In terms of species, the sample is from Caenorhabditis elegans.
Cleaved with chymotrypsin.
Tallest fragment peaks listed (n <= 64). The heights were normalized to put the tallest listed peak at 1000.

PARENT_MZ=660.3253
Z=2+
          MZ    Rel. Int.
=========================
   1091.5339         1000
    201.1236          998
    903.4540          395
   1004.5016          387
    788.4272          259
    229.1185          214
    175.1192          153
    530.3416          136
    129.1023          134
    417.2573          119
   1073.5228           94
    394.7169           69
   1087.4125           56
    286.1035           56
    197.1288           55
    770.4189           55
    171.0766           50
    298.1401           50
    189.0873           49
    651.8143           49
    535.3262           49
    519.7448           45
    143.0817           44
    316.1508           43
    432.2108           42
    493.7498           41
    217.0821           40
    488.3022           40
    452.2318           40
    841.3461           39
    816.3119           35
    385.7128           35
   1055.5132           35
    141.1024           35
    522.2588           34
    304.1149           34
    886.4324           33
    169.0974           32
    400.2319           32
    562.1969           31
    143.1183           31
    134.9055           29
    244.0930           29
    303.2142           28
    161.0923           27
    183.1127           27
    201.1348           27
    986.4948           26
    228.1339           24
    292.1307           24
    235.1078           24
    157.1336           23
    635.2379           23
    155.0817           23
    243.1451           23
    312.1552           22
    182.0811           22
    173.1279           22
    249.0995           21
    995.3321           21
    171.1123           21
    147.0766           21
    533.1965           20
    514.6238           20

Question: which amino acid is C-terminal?
R, arginine.

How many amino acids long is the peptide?
Its length is 11 residues.

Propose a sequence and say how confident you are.
DISTDEEINKR, 0.99

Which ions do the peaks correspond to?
{"internal-ST-CO": 161.0923, "internal-ST-H2O": 171.0766, "y1": 175.1192, "internal-ST": 189.0873, "a2": 201.1236, "internal-TD": 217.0821, "internal-IN": 228.1339, "b2": 229.1185, "internal-NK": 243.1451, "internal-STD-H2O": 286.1035, "b3-H2O": 298.1401, "y2": 303.2142, "internal-STD": 304.1149, "b3": 316.1508, "y6-H2O^2": 385.7128, "y6^2": 394.7169, "y3-NH3": 400.2319, "y3": 417.2573, "y7^2": 452.2318, "y8-H2O^2": 493.7498, "y4": 530.3416, "precursor-NH3^2": 651.8143, "y6-H2O": 770.4189, "y6": 788.4272, "y7-NH3": 886.4324, "y7": 903.4540, "y8-H2O": 986.4948, "y8": 1004.5016, "y9-H2O": 1073.5228, "y9": 1091.5339}

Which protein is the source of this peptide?
Choline/carnitine acyltransferase domain-containing protein (B0395.3, Q17499), residues 367 to 377.

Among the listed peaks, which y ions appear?
y1, y2, y3, y4, y6, y7, y8 and y9.